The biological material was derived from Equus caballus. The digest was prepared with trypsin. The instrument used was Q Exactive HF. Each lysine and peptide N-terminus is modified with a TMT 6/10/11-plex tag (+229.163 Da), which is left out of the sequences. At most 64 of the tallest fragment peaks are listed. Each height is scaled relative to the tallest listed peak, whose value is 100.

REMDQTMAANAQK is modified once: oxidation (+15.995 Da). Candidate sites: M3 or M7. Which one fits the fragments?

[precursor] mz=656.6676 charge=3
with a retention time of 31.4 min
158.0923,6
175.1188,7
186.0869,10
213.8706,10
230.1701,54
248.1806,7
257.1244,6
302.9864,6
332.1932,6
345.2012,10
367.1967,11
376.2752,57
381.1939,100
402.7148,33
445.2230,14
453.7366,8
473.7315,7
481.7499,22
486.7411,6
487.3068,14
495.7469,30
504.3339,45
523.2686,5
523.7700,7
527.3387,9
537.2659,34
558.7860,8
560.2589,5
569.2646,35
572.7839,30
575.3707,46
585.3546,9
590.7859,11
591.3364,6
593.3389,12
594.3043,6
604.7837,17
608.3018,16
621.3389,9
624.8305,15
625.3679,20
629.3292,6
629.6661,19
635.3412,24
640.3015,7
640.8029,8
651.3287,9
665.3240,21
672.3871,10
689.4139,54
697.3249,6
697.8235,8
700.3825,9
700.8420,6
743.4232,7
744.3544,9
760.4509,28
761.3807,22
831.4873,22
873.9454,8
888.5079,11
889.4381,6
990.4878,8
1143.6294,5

The modification sits at M7, so the peptide is REMDQTM[+15.9949]AANAQK. The signal assigned to b(4)²⁺ at 381.1939, b(6)²⁺ at 495.7469 and b(4) at 761.3807 is compatible with M7 and not with M3.

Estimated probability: 0.99
Explained peaks:
381.1939  b(4)²⁺
376.2752  y(1)
689.4139  y(4)
230.1701  tag ion
575.3707  y(3)
504.3339  y(2)
569.2646  b(7)²⁺
495.7469  b(6)²⁺
760.4509  y(5)
635.3412  parent-CH4SO³⁺
761.3807  b(4)
831.4873  y(6)
604.7837  b(8)²⁺
487.3068  y(2)-NH3
445.2230  b(5)²⁺
186.0869  int. AN
672.3871  y(4)-NH3
744.3544  b(4)-NH3
990.4878  b(6)
697.8235  b(10)²⁺ 13C
640.8029  b(9)²⁺ 13C
640.3015  b(9)²⁺
743.4232  y(5)-NH3
486.7411  b(6)-H2O²⁺
889.4381  b(5)
158.0923  int. AN-CO
697.3249  b(10)²⁺
629.3292  b(3)-NH3
257.1244  int. AAN
1143.6294  y(9)-CH4SO
560.2589  b(7)-H2O²⁺